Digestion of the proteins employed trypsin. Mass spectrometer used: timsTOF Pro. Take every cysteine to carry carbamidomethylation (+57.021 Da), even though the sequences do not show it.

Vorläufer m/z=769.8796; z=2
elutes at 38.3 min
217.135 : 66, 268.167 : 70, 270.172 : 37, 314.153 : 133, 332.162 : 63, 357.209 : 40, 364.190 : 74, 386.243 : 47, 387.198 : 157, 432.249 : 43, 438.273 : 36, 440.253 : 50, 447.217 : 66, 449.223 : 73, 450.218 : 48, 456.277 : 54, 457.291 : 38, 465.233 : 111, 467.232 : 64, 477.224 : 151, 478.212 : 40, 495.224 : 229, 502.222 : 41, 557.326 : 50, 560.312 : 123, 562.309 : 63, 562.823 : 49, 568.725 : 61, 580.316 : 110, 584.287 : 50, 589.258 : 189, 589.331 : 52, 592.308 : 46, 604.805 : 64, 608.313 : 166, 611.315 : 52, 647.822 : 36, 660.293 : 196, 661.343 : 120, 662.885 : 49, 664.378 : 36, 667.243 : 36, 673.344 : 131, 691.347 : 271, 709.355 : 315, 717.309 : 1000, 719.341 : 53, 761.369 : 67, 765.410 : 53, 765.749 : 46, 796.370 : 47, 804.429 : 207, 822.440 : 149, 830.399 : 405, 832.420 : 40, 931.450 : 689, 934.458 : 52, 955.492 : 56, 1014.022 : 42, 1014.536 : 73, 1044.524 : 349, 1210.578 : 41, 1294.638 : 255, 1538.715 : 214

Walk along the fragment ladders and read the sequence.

The precursor has m/z 769.8796 and charge 2+, which gives a neutral mass of 1537.745 Da.

In the y series, reading runs from the C-terminus and begins at water plus a proton (19.018):
y? 387.198: +368.180 = a gap of unknown composition
y? 502.222: +115.024 = D
y? 589.258: +87.036 = S
y? 660.293: +71.035 = A
y? 717.309: +57.016 = G
y? 830.399: +113.090 = L/I
y? 931.450: +101.051 = T
y? 1044.524: +113.074 = L/I
y? 1294.638: +250.114 = possibly S + Y (order not shown)
Step from the final y ion to the whole peptide (MH+): 244.11 = possibly F + P, or L/I + M (order not shown)

Start at 1.007 (a proton) and follow the b series from the N-terminus:
b? 332.162: +331.155 = a gap of unknown composition
b? 495.224: +163.062 = Y
b? 608.313: +113.089 = L/I
b? 709.355: +101.042 = T
b? 822.440: +113.085 = L/I

From b 332.162, y 1294.638 and the neutral mass: 87.04 = S

The steps fix (244.11 Da)SYLTLGASD(368.180 Da), where a mass stands for residues that they leave open. Leu and Ile weigh the same, so both are written L.

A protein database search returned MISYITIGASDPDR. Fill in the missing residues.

MI accounts for the 244.11 gap (calc. 244.125).
PDR accounts for the 368.180 gap (calc. 368.181).
The whole peptide comes to 1537.745 Da, against 1537.745 measured.

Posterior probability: 99%
What each peak is: 217.135: a2, 314.153: b3-H2O, 332.162: b3, 387.198: y3, 465.233: int SYIT, 467.232: a4, 477.224: b4-H2O, 495.224: b4, 502.222: y4, 580.316: a5, 589.258: y5, 608.313: b5, 647.822: y12++, 660.293: y6, 691.347: b6-H2O, 709.355: b6, 717.309: y7, 761.369: prec-NH3++, 804.429: b7-H2O, 822.440: b7, 830.399: y8, 931.450: y9, 1044.524: y10, 1294.638: y12